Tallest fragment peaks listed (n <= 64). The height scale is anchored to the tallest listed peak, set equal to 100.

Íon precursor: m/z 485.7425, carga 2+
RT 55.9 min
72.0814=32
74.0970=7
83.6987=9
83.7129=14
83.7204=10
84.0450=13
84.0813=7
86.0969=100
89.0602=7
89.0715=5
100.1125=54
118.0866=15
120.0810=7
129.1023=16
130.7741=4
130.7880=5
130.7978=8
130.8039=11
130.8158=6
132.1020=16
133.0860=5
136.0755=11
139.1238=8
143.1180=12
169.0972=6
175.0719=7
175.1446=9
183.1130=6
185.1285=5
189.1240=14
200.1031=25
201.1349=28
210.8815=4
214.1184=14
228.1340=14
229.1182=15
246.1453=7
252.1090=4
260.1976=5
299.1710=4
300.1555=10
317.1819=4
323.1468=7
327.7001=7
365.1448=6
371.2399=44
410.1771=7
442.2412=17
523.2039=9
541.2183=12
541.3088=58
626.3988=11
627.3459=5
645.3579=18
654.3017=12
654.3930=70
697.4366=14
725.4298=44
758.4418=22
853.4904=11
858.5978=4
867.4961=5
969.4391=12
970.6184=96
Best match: NHASMIQGI
ID confidence: near certain, 99%
Theoretical neutral mass: 969.4702 Da
Precursor error: +0.3 ppm
Explained intensity: 20%
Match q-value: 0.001
Order taken from the database: N1-H2
Peak labels: 84.0450 [Imm-Q-NH3]; 86.0969 [Imm-L/I]; 132.1020 [y1]; 189.1240 [y2]; 252.1090 [b2]; 299.1710 [y3-H2O]; 300.1555 [y3-NH3]; 317.1819 [y3]; 323.1468 [b3]; 410.1771 [b4]; 523.2039 [b5-H2O]; 541.2183 [b5]; 654.3017 [b6]

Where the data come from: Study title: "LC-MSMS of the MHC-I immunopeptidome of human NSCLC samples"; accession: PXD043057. The sample material stems from Homo sapiens. Conditions of this sample: material: lung tumor tissue; clinical group: non-small cell lung carcinoma; extract: MHC class I immunoprecipitation (W6/32), eluted peptides. No protease digestion was performed before the peptides were measured. Instrument | orbitrap.